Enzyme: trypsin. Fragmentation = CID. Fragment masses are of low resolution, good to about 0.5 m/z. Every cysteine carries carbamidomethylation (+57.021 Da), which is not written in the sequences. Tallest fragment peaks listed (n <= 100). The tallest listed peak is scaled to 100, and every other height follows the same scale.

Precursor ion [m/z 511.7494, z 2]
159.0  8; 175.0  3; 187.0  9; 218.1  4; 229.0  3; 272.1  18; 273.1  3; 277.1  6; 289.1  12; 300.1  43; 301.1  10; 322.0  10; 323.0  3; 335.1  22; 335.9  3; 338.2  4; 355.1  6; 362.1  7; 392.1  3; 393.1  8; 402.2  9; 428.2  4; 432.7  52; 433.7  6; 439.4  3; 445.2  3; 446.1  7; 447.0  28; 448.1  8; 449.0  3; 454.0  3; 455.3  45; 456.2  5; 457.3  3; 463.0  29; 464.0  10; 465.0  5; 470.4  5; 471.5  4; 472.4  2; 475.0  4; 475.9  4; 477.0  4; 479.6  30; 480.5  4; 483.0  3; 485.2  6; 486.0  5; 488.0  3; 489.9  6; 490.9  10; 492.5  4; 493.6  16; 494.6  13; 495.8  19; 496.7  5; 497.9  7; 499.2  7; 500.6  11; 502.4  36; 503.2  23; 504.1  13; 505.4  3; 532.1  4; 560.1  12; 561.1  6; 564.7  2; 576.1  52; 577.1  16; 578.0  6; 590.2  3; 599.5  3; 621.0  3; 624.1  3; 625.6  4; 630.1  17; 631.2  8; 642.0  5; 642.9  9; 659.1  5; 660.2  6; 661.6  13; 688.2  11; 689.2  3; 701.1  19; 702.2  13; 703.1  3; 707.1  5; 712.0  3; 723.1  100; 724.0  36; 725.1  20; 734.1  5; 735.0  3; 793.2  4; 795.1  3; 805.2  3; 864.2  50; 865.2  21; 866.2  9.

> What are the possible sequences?
LWM[Oxidation]LQCR (98%)

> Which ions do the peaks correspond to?
imm W at 159.0; y1 at 175.0; a2 at 272.1; b2 at 300.1; y2 at 335.1; b3 at 447.0; b3 isotope at 448.1; y6 2+ at 455.3; y3 at 463.0; y3 isotope at 464.0; parent-H2O 2+ at 502.4; b4 at 560.1; b4 isotope at 561.1; y4 at 576.1; y4 isotope at 577.1; b5 at 688.2; b5 isotope at 689.2; y5 at 723.1; y5 isotope at 724.0

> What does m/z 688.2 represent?
It is b5 at m/z 688.2: the first 5 residues (LWMLQ), charge 1+.

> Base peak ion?
m/z 723.1 is y5: the last 5 residues (MLQCR), charge 1+.